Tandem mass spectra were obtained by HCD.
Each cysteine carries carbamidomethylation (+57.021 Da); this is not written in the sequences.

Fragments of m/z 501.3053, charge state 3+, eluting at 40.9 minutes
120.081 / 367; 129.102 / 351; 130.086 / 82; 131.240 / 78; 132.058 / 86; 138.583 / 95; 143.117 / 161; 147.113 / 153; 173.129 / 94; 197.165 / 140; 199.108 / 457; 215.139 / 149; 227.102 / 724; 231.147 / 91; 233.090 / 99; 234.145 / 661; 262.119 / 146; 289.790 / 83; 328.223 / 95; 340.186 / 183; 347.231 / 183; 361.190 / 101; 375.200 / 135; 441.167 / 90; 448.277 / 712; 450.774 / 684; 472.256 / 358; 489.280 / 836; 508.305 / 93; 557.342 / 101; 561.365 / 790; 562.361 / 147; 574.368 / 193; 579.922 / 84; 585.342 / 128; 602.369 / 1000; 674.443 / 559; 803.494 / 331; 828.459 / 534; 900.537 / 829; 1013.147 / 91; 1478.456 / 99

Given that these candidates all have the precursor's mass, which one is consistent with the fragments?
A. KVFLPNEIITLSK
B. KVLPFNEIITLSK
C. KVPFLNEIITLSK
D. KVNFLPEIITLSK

Select D (KVNFLPEIITLSK). For the b and y ions, the match counts are 8 for A, 8 for B, 8 for C and 12 for D.

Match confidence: confident
Peak labels: 147.113 -> y1 +K; 234.145 -> y2 +S; 347.231 -> y3 +L; 448.277 -> y4 +T; 561.365 -> y5 +I; 674.443 -> y6 +I; 803.494 -> y7 +E; 900.537 -> y8 +P; 450.774 -> y8++; 489.280 -> b4; 602.369 -> b5 +L; 828.459 -> b7 +PE; 129.102 -> y1-H2O; 130.086 -> y1-NH3; 472.256 -> b4-NH3; 585.342 -> b5-NH3; 574.368 -> a5; 199.108 -> internal PE-CO; 215.139 -> internal IT; 227.102 -> internal PE; 262.119 -> internal NF; 328.223 -> internal IIT; 340.186 -> internal LPE; 361.190 -> internal VNF; 375.200 -> internal NFL; 120.081 -> immonium F